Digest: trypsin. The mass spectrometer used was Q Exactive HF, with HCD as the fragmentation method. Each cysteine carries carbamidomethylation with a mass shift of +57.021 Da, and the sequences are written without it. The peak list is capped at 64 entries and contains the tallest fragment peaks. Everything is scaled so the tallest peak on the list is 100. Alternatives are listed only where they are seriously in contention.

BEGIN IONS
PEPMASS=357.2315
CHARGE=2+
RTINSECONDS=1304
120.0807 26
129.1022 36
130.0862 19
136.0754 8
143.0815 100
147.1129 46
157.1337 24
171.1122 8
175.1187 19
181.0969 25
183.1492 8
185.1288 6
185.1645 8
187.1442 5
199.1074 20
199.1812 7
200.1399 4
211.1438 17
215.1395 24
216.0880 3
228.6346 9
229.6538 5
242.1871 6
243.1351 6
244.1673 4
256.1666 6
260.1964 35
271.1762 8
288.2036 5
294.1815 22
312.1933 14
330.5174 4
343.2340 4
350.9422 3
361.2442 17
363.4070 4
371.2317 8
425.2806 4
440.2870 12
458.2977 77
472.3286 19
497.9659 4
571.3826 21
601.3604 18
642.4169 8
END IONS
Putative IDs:
1. AALPTLK - secure, 99%
Mods: none | Calculated monoisotopic mass: 712.4483 Da | Mass error: +0.2 ppm | Matched intensity: 77% | Bonds covered: 6 of 6 | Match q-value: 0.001 | Precursor neutral mass: 712.448 Da | Residues the ladder does not order: none
Peak identities:
- 129.10: y1-H2O
- 130.09: y1-NH3
- 143.08: b2
- 147.11: y1
- 157.13: int. AL-CO
- 171.11: int. PT-CO
- 181.10: int. PT-H2O
- 183.15: int. LP-CO
- 185.13: int. AL
- 187.14: int. TL-CO
- 199.11: int. PT
- 211.14: int. LP
- 215.14: int. TL
- 229.65: y4++
- 242.19: y2-H2O
- 256.17: b3
- 260.20: y2
- 294.18: int. LPT-H2O
- 312.19: int. LPT
- 343.23: y3-H2O
- 361.24: y3
- 440.29: y4-H2O
- 458.30: y4
- 571.38: y5
- 642.42: y6